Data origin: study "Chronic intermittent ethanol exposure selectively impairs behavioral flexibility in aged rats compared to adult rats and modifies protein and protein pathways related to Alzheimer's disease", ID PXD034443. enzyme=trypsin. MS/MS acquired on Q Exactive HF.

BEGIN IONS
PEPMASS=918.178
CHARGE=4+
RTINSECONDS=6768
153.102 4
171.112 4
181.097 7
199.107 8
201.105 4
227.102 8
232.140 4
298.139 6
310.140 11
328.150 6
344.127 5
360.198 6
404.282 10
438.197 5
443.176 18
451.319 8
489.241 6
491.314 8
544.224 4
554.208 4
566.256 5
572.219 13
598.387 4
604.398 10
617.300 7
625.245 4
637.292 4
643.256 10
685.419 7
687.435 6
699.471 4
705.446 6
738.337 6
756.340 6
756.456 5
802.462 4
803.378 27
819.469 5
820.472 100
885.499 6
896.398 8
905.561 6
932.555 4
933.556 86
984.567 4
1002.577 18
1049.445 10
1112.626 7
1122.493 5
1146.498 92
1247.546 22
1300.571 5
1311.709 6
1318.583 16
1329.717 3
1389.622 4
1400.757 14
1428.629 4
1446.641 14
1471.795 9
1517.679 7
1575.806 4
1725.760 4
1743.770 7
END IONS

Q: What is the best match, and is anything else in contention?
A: [+304.2071]-VSLTDIPTEDEALGT[+79.9663]PEAGAATPMDWQEQGR
Assignment confidence: 95%

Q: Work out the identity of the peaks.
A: int(LG) (171.112), int(PT-18) (181.097), int(PT) (199.107), int(PE) (227.102), y2 (232.140), int(PEA) (298.139), int(PTE-18) (310.140), int(PTE) (328.150), int(PMD) (344.127), y3 (360.198), b1 (404.282), int(PTED) (443.176), y4 (489.241), b2 (491.314), int(PTEDE) (572.219), b3 (604.398), y5 (617.300), int(PTEDEA) (643.256), b4-18 (687.435), b4 (705.446), b5-18 (802.462), y6 (803.378), b5 (820.472), a6 (905.561), b6 (933.556), y8 (1049.445), y9 (1146.498), y10 (1247.546), y11-18 (1300.571), y11 (1318.583), y12 (1389.622), y13-18 (1428.629), y13 (1446.641), y14 (1517.679), b12 (1575.806), y16-18 (1725.760), y16 (1743.770)
Further peaks fit a co-eluting peptide: [+304.2071]-LAPITSDPTEAAAVGAVEASFK[+304.2071], charge 3, m/z 918.51; its peaks: y1 (451.319), y2 (598.387), y3 (685.419), b4 (699.471), y4 (756.456), y5 (885.499), y6 (984.567), b7 (1002.577), y8 (1112.626), b10 (1329.717), b11 (1400.757), b12 (1471.795)